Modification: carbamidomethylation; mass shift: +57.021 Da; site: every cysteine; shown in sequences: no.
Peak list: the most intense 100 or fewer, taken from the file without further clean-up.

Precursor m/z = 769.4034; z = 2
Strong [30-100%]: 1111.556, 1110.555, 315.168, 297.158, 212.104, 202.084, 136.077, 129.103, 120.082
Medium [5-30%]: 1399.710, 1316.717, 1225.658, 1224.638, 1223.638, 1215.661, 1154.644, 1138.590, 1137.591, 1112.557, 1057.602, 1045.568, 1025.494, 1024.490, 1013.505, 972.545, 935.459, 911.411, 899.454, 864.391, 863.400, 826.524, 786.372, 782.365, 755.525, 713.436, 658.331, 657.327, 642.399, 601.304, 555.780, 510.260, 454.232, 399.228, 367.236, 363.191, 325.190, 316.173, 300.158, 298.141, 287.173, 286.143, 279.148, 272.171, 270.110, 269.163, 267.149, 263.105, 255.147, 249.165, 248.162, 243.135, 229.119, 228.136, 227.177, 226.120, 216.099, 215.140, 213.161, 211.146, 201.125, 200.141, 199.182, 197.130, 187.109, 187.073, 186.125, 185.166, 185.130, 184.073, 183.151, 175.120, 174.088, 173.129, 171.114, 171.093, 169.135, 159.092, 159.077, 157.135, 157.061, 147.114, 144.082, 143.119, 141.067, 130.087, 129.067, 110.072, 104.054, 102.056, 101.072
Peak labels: 102.06 is Imm-E, 120.08 is Imm-F, 129.10 is y(1)-18, 130.09 is y(1)-17, 147.11 is y(1), 174.09 is a(2), 184.07 is b(2)-18, 202.08 is b(2), 248.16 is y(2), 249.17 is y(2) isotope, 287.17 is a(3), 297.16 is b(3)-18, 298.14 is b(3)-17, 315.17 is b(3), 316.17 is b(3) isotope, 325.19 is int. LPN, 363.19 is y(3), 454.23 is int. PNIE, 510.26 is y(4), 555.78 is y(9)(2+), 601.30 is int. PNIEF, 657.33 is y(5), 658.33 is y(5) isotope, 786.37 is y(6), 899.45 is y(7), 1013.51 is y(8), 1110.56 is y(9), 1111.56 is y(9) isotope, 1112.56 is y(9) 2nd isotope, 1223.64 is y(10), 1224.64 is y(10) isotope
First choice: NSILPNIEFFDTK - 99%
Modifications: none
Formula: C71H108N16O22
Calculated mass: 1536.7824 Da
Backbone bonds with an ion: 11 of 12
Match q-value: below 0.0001
Source protein: mRNA-binding protein (CAALFM_C701030CA, A0A1D8PQQ7)
Residues: 519-531
Measured neutral mass: 1536.792 Da

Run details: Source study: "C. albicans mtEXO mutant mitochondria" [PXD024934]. Biological source: Candida albicans. Sample conditions: material: isolated mitochondria; extract: FASP trypsin digest. The protease here was trypsin. Fragmentation by HCD; spectra measured on LTQ Orbitrap Elite.